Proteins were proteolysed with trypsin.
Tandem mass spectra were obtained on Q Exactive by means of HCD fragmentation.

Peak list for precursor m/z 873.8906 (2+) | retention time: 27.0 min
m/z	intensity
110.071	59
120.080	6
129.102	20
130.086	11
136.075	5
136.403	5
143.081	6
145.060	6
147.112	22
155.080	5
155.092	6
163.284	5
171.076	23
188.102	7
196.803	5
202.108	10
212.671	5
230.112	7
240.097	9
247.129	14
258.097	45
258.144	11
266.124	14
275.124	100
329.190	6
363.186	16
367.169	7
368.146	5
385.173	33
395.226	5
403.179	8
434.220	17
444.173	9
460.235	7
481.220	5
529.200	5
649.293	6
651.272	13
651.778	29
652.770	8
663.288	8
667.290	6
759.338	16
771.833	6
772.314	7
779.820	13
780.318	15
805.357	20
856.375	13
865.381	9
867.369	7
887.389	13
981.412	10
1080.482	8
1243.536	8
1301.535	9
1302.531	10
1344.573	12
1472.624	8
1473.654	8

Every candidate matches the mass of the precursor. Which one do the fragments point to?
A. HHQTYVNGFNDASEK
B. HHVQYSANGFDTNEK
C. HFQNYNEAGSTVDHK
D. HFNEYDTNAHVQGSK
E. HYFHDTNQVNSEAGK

HHQTYVNGFNDASEK, listed as A.

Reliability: very high
Assigned peaks:
m/z 110.07: Imm-H
m/z 120.08: Imm-F
m/z 129.10: y1-H2O
m/z 130.09: y1-NH3
m/z 136.08: Imm-Y
m/z 147.11: y1
m/z 230.11: internal QT
m/z 247.13: a2
m/z 258.14: y2-H2O
m/z 266.12: internal HQ
m/z 275.12: b2
m/z 363.19: y3
m/z 367.17: internal HQT
m/z 385.17: b3-H2O
m/z 403.18: b3
m/z 434.22: y4
m/z 649.29: b5-H2O
m/z 663.29: y6
m/z 667.29: b5
m/z 805.36: y14++
m/z 865.38: p-NH3++
m/z 867.37: y8
m/z 981.41: y9
m/z 1080.48: y10
m/z 1243.54: y11
m/z 1344.57: y12
m/z 1472.62: y13